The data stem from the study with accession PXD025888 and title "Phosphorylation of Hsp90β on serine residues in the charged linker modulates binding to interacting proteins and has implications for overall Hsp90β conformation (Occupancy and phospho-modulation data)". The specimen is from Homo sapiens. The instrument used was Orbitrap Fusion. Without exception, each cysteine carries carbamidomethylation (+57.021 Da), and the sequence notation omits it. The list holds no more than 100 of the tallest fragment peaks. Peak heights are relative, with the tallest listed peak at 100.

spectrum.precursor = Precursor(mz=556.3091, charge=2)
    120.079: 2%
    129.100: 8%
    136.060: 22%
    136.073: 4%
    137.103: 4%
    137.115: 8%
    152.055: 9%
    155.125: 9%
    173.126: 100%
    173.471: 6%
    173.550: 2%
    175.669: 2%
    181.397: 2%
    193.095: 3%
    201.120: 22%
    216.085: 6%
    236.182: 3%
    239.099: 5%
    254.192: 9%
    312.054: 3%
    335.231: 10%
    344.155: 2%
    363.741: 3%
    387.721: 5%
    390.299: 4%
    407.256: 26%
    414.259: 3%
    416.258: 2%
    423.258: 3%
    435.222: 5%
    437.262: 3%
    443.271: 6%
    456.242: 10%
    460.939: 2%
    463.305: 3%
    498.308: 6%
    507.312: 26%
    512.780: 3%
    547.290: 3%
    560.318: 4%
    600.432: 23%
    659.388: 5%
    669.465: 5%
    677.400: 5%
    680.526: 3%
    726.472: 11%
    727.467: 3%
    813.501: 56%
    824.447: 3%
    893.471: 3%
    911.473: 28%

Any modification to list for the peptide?
Yes, it is modified: phosphorylation on S5, a heavy SILAC label on K8 and a heavy SILAC label on K10.

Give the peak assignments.
mz,ion
155.125,y1
254.192,y2
390.299,y3
600.432,y5
824.447,y7
911.473,y8
456.242,y8 2+
512.780,y9 2+
201.120,b2
137.115,y1-H2O
236.182,y2-H2O
335.231,y6-H3PO4 2+
726.472,y7-H3PO4
363.741,y7-H3PO4 2+
813.501,y8-H3PO4
893.471,y8-H2O
407.256,y8-H3PO4 2+
173.126,a2
507.312,precursor-H3PO4 2+
547.290,precursor-H2O 2+
312.054,int(SGS(+79.97))
727.467,y7-H3PO4 iso1

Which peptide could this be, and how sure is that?
#1 SLSGS(+79.97)PLK(+8.01)VK(+8.01) | 0.99

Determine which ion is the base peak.
m/z 173.126 is identified as a2, representing the first 2 residues (SL), charge 1+, minus CO.